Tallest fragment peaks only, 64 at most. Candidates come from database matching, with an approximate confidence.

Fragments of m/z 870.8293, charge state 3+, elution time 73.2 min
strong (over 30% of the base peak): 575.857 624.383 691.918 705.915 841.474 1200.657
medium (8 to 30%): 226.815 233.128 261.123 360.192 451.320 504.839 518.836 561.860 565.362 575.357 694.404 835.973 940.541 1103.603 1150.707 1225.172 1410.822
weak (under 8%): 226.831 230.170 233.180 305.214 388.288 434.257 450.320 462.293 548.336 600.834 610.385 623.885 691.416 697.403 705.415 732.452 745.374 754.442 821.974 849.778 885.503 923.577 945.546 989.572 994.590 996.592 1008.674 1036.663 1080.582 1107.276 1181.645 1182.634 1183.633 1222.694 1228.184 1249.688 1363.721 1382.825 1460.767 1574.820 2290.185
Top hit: [+304.2071]-EK[+304.2071]GINPYPYVFENK[+304.2071] [99%]
Modified residues: a TMTpro tag on the N-terminus, a TMTpro tag on K2 and a TMTpro tag on K14 | Elemental formula: C104[13C]21H191N21[15N]6O32 | Calculated monoisotopic mass: 2609.4675 Da | Share of listed intensity explained: 70% | Protein: Lysine--tRNA ligase (lysS, Q6MKP9) | Protein positions: 33-46 | Observed mass: 2609.466 Da | Residues the ladder does not order: K2-G3
Fragment annotation: {"int(PY-CO)": 233.128, "int(PY)": 261.123, "tag ion": 305.214, "int(PYV)": 360.192, "b1": 434.257, "y1": 451.320, "b3^2+": 462.293, "b4^2+": 518.836, "y2-NH3": 548.336, "y2": 565.362, "b5^2+": 575.857, "y7^2+": 600.834, "b6^2+": 624.383, "y3": 694.404, "b7-NH3^2+": 697.403, "b7^2+": 705.915, "b8^2+": 754.442, "b9^2+": 835.973, "y4": 841.474, "b10^2+": 885.503, "b3": 923.577, "y5": 940.541, "a4": 1008.674, "b4": 1036.663, "b13^2+": 1080.582, "y6": 1103.603, "b5": 1150.707, "y7-NH3": 1183.633, "y7": 1200.657, "y8": 1363.721, "a7": 1382.825, "b7": 1410.822, "y9": 1460.767, "y10": 1574.820}

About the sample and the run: The origin of the sample is Bdellovibrio bacteriovorus HD100. Sample conditions: strain: HD100 and K-12 MG1655; material: cell pellet; genotype: wild type; medium: Ca/HEPES buffer. The proteins had been digested by trypsin. Data acquired on Orbitrap Fusion Lumos.